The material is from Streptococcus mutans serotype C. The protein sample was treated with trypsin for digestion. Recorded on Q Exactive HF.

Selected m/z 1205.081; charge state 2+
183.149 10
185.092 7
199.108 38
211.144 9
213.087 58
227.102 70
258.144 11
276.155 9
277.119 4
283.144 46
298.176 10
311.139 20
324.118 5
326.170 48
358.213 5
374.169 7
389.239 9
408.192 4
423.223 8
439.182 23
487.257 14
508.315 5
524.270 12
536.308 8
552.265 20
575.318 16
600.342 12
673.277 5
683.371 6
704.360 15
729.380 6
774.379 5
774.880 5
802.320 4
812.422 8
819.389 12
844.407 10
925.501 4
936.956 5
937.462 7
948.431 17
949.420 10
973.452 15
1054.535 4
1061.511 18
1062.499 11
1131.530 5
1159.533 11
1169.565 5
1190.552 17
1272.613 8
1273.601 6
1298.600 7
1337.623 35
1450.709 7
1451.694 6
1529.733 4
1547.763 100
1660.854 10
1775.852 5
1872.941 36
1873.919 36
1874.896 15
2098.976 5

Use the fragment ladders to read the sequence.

The uncharged mass of the precursor at m/z 1205.081 (2+) is 2408.147 Da.

y series, read from the C-terminus, beginning at water plus a proton (19.018):
y2 276.155: +257.137 = possibly E + K, or R + T
y3 389.239: +113.084 = L/I
y4 575.318: +186.079 = W
y5 704.360: +129.042 = E
y6 819.389: +115.029 = D
y7 948.431: +129.042 = E
y8 1061.511: +113.080 = L/I
y9 1190.552: +129.041 = E
y10 1337.623: +147.071 = F
y11 1450.709: +113.086 = L/I
y12 1547.763: +97.054 = P
y13 1660.854: +113.091 = L/I
y15 1872.941: +212.087 = possibly D + P
MH+ - last y ion: 536.21 = a stretch of undetermined residues

Series: b; read from: N-terminus; start: a proton (1.007):
b2 311.139: +310.132 = possibly F + Y
b3 408.192: +97.053 = P

Between the cleavages of b 408.192 and y 1872.941, by the precursor mass: 129.03 = E

Partial sequence: {310.132}PE{212.087}LPLFELEDEWL{257.137}. L = Leu or Ile.

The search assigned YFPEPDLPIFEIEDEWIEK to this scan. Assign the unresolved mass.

310.132 Da is YF, whose residues add up to 310.132.
212.087 Da is PD, whose residues add up to 212.080.
257.137 Da is EK, whose residues add up to 257.138.
The whole peptide comes to 2408.146 Da, against 2408.147 measured.

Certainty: 0.99
Fragment annotation: [(183.149, "internal LP-28"), (185.092, "internal PD-28"), (199.108, "internal PE-28"), (211.144, "internal LP"), (213.087, "internal PD"), (227.102, "internal PE"), (258.144, "y2-18"), (276.155, "y2"), (277.119, "internal FE"), (283.144, "a2"), (311.139, "b2"), (326.170, "internal PDL"), (358.213, "internal PIF"), (374.169, "internal FPE"), (389.239, "y3"), (408.192, "b3"), (423.223, "internal PDLP"), (439.182, "internal PEPD"), (487.257, "internal PIFE"), (536.308, "internal PDLPI"), (552.265, "internal PEPDL"), (575.318, "y4"), (600.342, "internal PIFEI"), (683.371, "internal PDLPIF"), (704.360, "y5"), (729.380, "internal PIFEIE"), (774.379, "y12(2+)"), (774.880, "y12(2+) M+1"), (819.389, "y6"), (948.431, "y7"), (1061.511, "y8"), (1190.552, "y9"), (1337.623, "y10"), (1450.709, "y11"), (1547.763, "y12"), (1660.854, "y13"), (1872.941, "y15")]